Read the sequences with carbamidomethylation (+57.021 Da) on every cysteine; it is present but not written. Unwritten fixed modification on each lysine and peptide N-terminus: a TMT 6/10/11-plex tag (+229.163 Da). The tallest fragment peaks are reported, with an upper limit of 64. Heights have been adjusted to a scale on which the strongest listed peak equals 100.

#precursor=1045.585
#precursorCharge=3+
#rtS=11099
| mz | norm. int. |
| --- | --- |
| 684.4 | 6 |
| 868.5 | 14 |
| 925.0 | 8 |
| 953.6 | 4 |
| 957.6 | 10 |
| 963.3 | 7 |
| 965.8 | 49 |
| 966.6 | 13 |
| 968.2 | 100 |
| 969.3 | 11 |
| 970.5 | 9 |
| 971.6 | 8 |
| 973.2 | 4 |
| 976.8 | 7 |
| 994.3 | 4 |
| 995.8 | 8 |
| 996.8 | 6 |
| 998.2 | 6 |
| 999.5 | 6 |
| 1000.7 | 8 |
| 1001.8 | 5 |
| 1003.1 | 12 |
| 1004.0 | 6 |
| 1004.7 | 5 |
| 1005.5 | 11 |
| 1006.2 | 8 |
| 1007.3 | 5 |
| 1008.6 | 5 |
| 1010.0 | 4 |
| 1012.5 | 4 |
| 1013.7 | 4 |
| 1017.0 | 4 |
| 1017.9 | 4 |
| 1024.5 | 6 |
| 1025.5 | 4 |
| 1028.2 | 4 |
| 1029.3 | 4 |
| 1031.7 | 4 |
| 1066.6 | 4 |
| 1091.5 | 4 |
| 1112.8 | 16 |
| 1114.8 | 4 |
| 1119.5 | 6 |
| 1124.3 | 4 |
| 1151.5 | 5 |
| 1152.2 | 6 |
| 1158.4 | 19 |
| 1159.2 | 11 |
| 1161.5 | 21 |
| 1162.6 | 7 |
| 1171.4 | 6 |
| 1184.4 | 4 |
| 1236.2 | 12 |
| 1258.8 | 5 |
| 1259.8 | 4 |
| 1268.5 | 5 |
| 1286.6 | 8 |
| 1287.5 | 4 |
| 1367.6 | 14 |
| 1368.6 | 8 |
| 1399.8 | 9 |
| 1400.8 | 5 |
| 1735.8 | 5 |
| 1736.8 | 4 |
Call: LLEVVTSISDIPTGIPVHLELASMTNR
Reliability: 0.90
Modifications: only the fixed ones
Chemical formula: C136[13C]4H237N34[15N]O43S
Monoisotopic mass: 3133.7260 Da
Share of listed intensity explained: 16%
Taxon: Homo sapiens
Matched peaks: 1171.4 -> y10; 1367.6 -> y12; 1735.8 -> y16; 868.5 -> y16(2+); 925.0 -> y17(2+); 1286.6 -> b10; 1399.8 -> b11; 953.6 -> b7-H2O; 1066.6 -> b8-H2O; 1287.5 -> b10+i; 1368.6 -> y12+i; 1400.8 -> b11+i; 1736.8 -> y16+i

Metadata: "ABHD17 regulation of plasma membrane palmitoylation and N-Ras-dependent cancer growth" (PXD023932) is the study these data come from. The sample under study is from Homo sapiens. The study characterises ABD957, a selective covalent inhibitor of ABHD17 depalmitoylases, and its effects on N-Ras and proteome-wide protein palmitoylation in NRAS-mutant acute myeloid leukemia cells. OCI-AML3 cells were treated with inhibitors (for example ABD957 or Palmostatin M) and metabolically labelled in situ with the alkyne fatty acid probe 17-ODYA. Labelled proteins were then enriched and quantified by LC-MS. Conditions of this sample: strain: OCI-AML3; material: cells. Digestion protease: trypsin. Fragmented by CID. Fragment masses are of low resolution, good to about 0.5 m/z.